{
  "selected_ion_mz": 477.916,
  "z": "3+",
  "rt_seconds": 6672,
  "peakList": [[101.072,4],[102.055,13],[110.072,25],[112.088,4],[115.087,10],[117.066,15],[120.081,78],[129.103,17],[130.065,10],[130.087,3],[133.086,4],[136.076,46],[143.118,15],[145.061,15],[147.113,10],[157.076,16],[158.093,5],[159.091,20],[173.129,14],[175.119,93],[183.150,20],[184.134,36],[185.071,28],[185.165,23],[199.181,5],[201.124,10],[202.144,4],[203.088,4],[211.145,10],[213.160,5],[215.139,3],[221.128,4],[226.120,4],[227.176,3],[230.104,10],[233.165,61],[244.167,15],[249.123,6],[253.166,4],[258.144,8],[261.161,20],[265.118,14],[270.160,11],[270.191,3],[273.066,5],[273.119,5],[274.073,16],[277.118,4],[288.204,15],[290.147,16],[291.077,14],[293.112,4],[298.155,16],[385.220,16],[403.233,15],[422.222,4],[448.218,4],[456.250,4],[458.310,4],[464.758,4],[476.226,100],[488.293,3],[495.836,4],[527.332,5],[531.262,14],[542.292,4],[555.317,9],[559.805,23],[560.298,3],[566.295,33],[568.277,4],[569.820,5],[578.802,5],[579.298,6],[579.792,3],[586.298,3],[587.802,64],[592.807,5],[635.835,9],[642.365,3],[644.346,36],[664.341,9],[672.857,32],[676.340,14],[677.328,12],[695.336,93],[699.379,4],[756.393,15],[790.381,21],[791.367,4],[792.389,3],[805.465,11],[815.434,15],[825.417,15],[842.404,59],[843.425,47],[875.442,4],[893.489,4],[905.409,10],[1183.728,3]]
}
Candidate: SGIIRN(deam)NSLWDR
P(correct): 0.50
Other candidates: SGIIRNN(deam)SLWDR (prob. 0.45)
Localization is not certain.
Species: Homo sapiens; Observed mass: 1430.726 Da
Peak assignments (first sequence): {"y1": 175.119, "y2": 290.147, "y3": 476.226, "y5": 676.340, "y6": 790.381, "y7": 905.409, "y8^2": 531.262, "y9^2": 587.802, "y10^2": 644.346, "y11^2": 672.857, "b2": 145.061, "b3": 258.144, "b5": 527.332, "b6": 642.365, "b7": 756.393, "b8": 843.425, "b8^2": 422.222, "y1-NH3": 158.093, "y2-NH3": 273.119, "y3-NH3^2": 230.104, "y9-H2O^2": 578.802, "y9-NH3^2": 579.298, "y10-NH3^2": 635.835, "y11-NH3^2": 664.341, "b8-H2O": 825.417, "a2": 117.066, "a8": 815.434, "internal IRN(deam)": 385.220, "R-NH3 immonium": 112.088, "W immonium": 159.091}

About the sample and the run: This one is from Homo sapiens. Conditions of this sample: method: Q Exactive, LC-MS/MS. Digestion protease: trypsin. Note that fragmentation was by HCD.